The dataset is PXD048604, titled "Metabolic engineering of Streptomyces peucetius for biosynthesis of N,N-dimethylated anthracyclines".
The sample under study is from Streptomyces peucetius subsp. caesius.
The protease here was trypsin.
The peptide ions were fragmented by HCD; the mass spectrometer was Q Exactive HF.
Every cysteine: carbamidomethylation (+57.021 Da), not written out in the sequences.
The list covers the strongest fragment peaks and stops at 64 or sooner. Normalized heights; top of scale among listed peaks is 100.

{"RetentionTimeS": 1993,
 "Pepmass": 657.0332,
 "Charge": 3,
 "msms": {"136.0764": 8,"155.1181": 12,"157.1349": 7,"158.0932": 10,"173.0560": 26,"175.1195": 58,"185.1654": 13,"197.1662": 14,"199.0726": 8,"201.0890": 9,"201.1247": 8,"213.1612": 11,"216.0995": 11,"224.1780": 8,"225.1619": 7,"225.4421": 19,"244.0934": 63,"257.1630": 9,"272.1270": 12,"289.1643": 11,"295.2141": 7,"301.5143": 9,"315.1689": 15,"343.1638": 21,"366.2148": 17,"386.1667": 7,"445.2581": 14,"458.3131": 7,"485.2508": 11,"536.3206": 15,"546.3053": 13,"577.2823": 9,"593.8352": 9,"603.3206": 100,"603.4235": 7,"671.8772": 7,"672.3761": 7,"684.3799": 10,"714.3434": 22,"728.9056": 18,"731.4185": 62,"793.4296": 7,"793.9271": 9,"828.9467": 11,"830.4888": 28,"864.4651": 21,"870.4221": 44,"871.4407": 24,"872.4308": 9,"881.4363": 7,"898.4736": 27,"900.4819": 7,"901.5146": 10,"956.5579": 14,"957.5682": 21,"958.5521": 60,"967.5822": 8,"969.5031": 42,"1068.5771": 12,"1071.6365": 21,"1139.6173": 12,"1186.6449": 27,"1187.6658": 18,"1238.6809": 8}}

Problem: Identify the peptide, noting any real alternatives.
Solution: KLAAENGVDLGAVKGTGVGGR [99%]

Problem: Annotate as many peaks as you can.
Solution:
y1 175.1195
y3 289.1643
y5 445.2581
y6 546.3053
y7 603.3206
y8 731.4185
y8^2 366.2148
y9 830.4888
y10 901.5146
y11 958.5521
y12 1071.6365
y12^2 536.3206
y13 1186.6449
y13^2 593.8352
y15^2 671.8772
y16^2 728.9056
y17^2 793.4296
y18^2 828.9467
y19^2 864.4651
b7 684.3799
b9 898.4736
b11 1068.5771
b12 1139.6173
b13 1238.6809
y1-17 158.0932
b2-18 224.1780
b2-17 225.1619
b3-18 295.2141
b9-17 881.4363
internal-AE 201.0890
internal-GTG 216.0995
internal-AAE 272.1270
internal-GTGV 315.1689
y15^2 13C 672.3761
y17^2 13C 793.9271
Probably co-isolated: DGAVVGVHMVGDR [z=2] - b2 173.0560, b3 244.0934, b4 343.1638, y5 577.2823, y6 714.3434, y9 969.5031